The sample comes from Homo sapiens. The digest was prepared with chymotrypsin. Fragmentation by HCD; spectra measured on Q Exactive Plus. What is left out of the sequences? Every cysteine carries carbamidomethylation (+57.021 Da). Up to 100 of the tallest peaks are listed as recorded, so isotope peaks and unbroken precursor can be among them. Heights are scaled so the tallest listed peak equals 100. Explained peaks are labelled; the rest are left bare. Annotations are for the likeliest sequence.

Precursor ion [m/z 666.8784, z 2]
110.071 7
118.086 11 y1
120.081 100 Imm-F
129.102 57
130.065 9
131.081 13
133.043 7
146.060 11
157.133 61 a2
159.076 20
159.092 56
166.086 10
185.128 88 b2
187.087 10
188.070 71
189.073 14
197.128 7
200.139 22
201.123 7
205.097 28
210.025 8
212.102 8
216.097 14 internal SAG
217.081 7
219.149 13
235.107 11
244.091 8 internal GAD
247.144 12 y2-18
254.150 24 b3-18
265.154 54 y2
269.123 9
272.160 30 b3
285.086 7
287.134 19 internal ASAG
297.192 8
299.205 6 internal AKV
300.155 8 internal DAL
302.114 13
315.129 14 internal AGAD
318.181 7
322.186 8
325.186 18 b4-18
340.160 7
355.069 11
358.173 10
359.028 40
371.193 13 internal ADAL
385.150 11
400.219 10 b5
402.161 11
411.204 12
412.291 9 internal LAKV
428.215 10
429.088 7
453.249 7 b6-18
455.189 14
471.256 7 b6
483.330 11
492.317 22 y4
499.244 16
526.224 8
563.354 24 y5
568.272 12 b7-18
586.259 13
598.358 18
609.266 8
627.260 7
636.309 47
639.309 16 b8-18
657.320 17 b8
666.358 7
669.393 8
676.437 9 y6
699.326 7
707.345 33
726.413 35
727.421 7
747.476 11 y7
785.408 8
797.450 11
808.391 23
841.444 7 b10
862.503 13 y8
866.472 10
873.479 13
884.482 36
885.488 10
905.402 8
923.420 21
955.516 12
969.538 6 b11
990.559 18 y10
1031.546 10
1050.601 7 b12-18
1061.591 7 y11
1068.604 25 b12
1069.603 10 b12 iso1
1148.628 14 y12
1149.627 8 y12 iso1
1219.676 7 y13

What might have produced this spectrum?
IASAGADALAKVFV, probability 99%

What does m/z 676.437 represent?
m/z 676.437 is y6: the last 6 residues (LAKVFV), charge 1+.